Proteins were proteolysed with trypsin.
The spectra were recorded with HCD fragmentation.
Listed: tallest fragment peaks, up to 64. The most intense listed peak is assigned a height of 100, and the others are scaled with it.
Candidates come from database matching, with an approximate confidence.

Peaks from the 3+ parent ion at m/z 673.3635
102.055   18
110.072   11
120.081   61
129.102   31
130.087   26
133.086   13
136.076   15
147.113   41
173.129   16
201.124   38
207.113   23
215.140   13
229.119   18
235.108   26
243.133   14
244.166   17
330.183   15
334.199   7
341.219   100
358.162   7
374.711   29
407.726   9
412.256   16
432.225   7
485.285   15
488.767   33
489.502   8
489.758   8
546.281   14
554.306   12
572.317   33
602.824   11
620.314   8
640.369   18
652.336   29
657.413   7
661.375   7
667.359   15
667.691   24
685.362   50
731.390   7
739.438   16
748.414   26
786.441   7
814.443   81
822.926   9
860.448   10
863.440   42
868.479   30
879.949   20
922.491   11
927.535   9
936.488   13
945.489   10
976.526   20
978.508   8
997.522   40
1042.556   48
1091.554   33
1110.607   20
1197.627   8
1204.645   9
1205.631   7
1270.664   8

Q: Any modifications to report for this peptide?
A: No modification to report.

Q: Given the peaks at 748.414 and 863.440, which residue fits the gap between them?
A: A gap of 115.026 fits aspartate (D), residue mass 115.027.

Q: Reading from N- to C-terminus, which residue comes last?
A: It is lysine (K).

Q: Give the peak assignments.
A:
147.11  y1
748.41  y6
374.71  y6^2
863.44  y7
432.23  y7^2
976.53  y8
488.77  y8^2
1091.55  y9
546.28  y9^2
1204.65  y10
602.82  y10^2
485.29  b4
572.32  b5
814.44  b7
407.73  b7^2
927.54  b8
1042.56  b9
1270.66  b11
822.93  b14^2
879.95  b15^2
936.49  b16^2
129.10  y1-18
130.09  y1-17
731.39  y6-17
922.49  y16-18^2
554.31  b5-18
334.20  b6-18^2
667.36  p-18^3
667.69  p-17^3
173.13  internal-TV-28
201.12  internal-TV
215.14  internal-LE-28
229.12  internal-ID
243.13  internal-LE
358.16  internal-EID
102.06  imm(E)

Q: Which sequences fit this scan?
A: RTVQSLEIDLDSMRNLK
ID confidence: 99%

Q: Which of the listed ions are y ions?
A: y1, y6, y7, y8, y9 and y10.